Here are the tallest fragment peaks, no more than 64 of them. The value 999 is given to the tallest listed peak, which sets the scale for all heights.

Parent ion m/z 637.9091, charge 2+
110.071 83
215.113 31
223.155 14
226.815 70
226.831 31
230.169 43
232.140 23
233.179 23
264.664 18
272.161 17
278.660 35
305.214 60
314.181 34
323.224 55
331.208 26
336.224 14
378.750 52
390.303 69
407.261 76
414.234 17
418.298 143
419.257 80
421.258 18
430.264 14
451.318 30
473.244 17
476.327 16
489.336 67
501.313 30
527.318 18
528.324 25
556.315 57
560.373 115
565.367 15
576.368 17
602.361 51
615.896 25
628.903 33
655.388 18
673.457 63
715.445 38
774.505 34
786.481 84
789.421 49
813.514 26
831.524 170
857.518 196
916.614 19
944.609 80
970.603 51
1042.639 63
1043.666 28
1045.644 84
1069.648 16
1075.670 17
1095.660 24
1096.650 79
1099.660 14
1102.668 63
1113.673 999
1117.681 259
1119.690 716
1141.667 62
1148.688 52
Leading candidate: (+304.21)-LAALTGLVGR, 99%
Elemental formula: C51[13C]7H104N14[15N]2O15
Calculated mass: 1273.8043 Da
Mass error: -0.5 ppm
Bonds covered: 8 of 9
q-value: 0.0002
Precursor neutral mass: 1273.804 Da
Order not shown by the fragments: G9-R10
Explained peaks:
110.071 83 ?
215.113 31 y2-NH3
223.155 14 ?
226.815 70 ?
226.831 31 ?
230.169 43 ?
232.140 23 y2
233.179 23 ?
264.664 18 ?
272.161 17 internal LTG
278.660 35 ?
305.214 60 cleaved tag
314.181 34 y3-NH3
323.224 55 ?
331.208 26 y3
336.224 14 ?
378.750 52 ?
390.303 69 a1
407.261 76 ?
414.234 17 ?
418.298 143 b1
419.257 80 ?
421.258 18 ?
430.264 14 ?
451.318 30 ?
473.244 17 ?
476.327 16 ?
489.336 67 b2
501.313 30 y5
527.318 18 ?
528.324 25 ?
556.315 57 ?
560.373 115 b3
565.367 15 ?
576.368 17 ?
602.361 51 y6
615.896 25 ?
628.903 33 parent-H2O^2+
655.388 18 ?
673.457 63 b4
715.445 38 y7
774.505 34 b5
786.481 84 y8
789.421 49 ?
813.514 26 b6-H2O
831.524 170 b6
857.518 196 y9
916.614 19 a7
944.609 80 b7
970.603 51 ?
1042.639 63 ?
1043.666 28 b8
1045.644 84 ?
1069.648 16 ?
1075.670 17 ?
1095.660 24 ?
1096.650 79 ?
1099.660 14 ?
1102.668 63 ?
1113.673 999 ?
1117.681 259 ?
1119.690 716 ?
1141.667 62 ?
1148.688 52 ?

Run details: Protease: trypsin. Instrument for these spectra: Orbitrap Fusion Lumos.